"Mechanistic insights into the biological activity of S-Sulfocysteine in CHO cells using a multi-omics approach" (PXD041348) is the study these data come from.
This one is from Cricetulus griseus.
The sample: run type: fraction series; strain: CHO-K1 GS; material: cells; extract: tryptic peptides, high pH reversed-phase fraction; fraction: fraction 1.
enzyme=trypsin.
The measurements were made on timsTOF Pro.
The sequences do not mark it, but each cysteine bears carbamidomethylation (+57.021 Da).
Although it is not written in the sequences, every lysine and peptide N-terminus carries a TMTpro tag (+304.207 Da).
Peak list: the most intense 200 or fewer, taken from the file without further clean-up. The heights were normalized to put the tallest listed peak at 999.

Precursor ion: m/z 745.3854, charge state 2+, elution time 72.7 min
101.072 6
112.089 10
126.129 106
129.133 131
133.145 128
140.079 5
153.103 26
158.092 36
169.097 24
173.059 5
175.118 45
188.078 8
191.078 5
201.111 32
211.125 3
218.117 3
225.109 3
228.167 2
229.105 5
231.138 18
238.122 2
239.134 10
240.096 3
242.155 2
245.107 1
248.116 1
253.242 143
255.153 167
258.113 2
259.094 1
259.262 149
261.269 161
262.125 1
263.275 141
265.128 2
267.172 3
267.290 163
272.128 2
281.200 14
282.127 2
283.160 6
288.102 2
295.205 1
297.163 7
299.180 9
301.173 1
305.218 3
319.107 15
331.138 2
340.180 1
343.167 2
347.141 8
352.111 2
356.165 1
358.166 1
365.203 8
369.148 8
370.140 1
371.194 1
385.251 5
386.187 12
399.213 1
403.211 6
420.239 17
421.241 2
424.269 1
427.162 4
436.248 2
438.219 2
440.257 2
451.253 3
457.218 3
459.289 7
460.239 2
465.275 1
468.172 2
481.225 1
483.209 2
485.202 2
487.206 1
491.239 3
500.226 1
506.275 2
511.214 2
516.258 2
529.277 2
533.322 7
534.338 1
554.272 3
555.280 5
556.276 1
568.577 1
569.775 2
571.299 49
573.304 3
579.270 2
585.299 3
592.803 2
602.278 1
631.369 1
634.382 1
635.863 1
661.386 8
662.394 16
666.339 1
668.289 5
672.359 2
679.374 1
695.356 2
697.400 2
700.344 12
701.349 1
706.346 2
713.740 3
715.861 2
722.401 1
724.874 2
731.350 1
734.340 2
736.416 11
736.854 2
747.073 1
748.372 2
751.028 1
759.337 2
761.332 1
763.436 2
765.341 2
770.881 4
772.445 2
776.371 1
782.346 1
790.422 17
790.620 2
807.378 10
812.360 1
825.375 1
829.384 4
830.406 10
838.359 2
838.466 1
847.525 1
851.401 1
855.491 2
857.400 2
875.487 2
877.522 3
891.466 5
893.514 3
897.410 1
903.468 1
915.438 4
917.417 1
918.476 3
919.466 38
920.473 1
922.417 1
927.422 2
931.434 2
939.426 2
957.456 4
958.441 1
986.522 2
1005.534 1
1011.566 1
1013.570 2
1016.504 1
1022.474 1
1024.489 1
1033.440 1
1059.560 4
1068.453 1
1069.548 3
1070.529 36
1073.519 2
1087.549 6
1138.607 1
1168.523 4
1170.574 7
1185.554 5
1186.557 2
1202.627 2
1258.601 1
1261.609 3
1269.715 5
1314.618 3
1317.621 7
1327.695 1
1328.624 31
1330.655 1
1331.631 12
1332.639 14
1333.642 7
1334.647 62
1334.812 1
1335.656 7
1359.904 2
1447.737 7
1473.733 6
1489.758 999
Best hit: DLQEEPAPMR, probability 90%
Error: -0.3 ppm
Matched intensity: 51%
Backbone bonds with an ion: 7 of 9
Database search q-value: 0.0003
Source protein: Leucine-rich PPR motif-containing protein, mitochondrial (Lrpprc, G3GV47)
Residues: 67-76
Species: Cricetulus griseus
Peak labels: precursor = 1489.76 | reporter = 129.13 | reporter = 133.15 | reporter = 126.13 | y5 = 571.30 | y1 = 175.12 | b5 = 919.47 | y9 = 1070.53 | y1-NH3 = 158.09 | b4 = 790.42 | b1 = 420.24 | y3-NH3 = 386.19 | y6 = 700.34 | b3 = 661.39 | b2 = 533.32 | y3 = 403.21 | b7 = 1087.55 | a5 = 891.47 | a7 = 1059.56 | y7 = 829.38 | y4-NH3 = 457.22 | y5-NH3 = 554.27 | b7-H2O = 1069.55 | b1 13C = 421.24 | y8-H2O = 939.43 | y6 13C = 701.35 | b5 13C = 920.47 | y7-NH3 = 812.36